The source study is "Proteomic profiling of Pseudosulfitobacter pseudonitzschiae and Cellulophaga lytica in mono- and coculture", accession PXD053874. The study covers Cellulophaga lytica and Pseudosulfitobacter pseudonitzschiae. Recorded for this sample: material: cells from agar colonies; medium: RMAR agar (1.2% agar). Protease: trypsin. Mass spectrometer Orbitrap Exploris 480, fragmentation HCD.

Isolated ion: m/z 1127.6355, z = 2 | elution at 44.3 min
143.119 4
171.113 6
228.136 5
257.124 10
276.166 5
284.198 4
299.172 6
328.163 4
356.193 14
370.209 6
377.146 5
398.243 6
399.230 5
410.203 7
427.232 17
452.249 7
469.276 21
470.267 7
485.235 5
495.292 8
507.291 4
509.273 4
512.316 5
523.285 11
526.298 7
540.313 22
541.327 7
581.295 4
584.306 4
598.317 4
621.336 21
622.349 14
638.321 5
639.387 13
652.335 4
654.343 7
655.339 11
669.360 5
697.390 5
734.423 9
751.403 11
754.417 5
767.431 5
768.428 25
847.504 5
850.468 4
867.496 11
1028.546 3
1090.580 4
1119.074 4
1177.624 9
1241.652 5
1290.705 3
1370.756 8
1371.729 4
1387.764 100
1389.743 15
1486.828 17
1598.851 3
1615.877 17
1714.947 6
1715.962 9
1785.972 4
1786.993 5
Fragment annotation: a2 = 143.119 | b2 = 171.113 | internal-IN = 228.136 | internal-NAA = 257.124 | b3 = 284.198 | internal-INA = 299.172 | internal-NAAV = 356.193 | internal-INAA = 370.209 | b4 = 398.243 | b5-NH3 = 452.249 | b5 = 469.276 | y4 = 507.291 | a6 = 512.316 | b6-NH3 = 523.285 | b6 = 540.313 | y5 = 621.336 | b7-NH3 = 622.349 | b7 = 639.387 | internal-PISNEL = 654.343 | y6 = 734.423 | b8-NH3 = 751.403 | b8 = 768.428 | y7 = 847.504 | b9-NH3 = 850.468 | b9 = 867.496 | y9 = 1090.580 | y10 = 1177.624 | y11 = 1290.705 | y12 = 1387.764 | b14-H2O = 1389.743 | y13 = 1486.828 | y14-NH3 = 1598.851 | y14 = 1615.877 | y15 = 1714.947 | y15 isotope = 1715.962 | y16 = 1785.972
Interpretation: AVINAAVEVPISNELINFNVK
Certainty: 90%
Alternatives: none
Modifications: none
Elemental formula: C102H168N26O31
Monoisotopic mass: 2253.2369 Da
Precursor error: +8.7 ppm
Bond coverage: 15 of 20
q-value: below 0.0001
From protein: Uncharacterized protein (Celly_2287, F0RGB6)